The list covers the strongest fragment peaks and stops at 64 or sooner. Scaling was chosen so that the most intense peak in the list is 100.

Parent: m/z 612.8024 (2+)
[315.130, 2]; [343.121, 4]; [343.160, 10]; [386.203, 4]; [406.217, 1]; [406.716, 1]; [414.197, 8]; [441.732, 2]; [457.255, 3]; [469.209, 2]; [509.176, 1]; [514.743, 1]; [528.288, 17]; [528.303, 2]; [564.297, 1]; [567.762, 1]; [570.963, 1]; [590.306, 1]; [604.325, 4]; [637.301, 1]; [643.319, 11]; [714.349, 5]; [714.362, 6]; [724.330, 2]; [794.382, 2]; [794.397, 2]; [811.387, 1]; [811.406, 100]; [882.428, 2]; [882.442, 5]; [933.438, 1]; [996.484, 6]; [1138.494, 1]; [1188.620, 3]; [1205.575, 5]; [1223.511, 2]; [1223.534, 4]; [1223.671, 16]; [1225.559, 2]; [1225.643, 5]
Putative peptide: DLNAYIQ[Deamidated]C[Carbamidomethyl]VK - tentative, 60%
Explained peaks:
mz,ion
811.406,y6
343.160,b3
414.197,b4
996.484,y8
882.442,y7
386.203,a4
794.382,y6-NH3
406.217,y3

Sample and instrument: The sample was sourced from Chryseobacterium nematophagum. Conditions of this sample: material: culture supernatant (secreted proteins); genotype: wild type; time: overnight culture; extract: TCA precipitation. Digestion enzyme: trypsin. Acquisition instrument: timsTOF HT.